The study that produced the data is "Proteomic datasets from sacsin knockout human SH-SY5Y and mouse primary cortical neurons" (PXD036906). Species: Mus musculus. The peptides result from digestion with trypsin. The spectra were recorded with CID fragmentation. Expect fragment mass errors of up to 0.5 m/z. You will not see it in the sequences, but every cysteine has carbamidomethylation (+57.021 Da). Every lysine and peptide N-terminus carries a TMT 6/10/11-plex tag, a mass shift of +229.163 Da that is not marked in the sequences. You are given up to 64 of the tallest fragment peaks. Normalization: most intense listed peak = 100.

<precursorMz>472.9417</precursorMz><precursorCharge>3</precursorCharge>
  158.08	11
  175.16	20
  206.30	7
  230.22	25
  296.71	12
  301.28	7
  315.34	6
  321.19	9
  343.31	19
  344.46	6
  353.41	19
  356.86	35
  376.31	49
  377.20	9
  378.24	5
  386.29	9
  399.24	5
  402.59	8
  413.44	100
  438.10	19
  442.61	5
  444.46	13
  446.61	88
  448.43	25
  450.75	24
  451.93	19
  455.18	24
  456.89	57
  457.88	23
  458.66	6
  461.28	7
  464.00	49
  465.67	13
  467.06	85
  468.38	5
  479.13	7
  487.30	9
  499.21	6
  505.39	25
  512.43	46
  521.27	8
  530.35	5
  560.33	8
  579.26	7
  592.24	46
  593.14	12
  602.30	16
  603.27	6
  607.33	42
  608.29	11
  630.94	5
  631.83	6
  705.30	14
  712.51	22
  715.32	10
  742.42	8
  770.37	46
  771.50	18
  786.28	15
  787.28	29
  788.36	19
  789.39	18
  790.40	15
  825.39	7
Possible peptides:
1. EQPQLSEK	almost certain, 98%
Molecular formula: C56[13C]8H107N13[15N]2O20; Monoisotopic mass: 1415.8026 Da; Error: +0.5 ppm; Explained intensity: 43%; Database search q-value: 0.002; Taxon: Mus musculus; Measured neutral mass: 1415.803 Da; Residues whose order the peaks leave open: E1-Q2, P3-Q4
Peak assignments: b5++ 413.44, precursor-H2O+++ 467.06, b6++ 456.89, y1 376.31, b7-H2O++ 512.43, y3 592.24, b4++ 356.86, y2 505.39, b4 712.51, y4++ 353.41, y4 705.30, y6++ 465.67, y3 M+1 593.14, y3++ 296.71, b2 487.30, y1 M+1 377.20, b5 825.39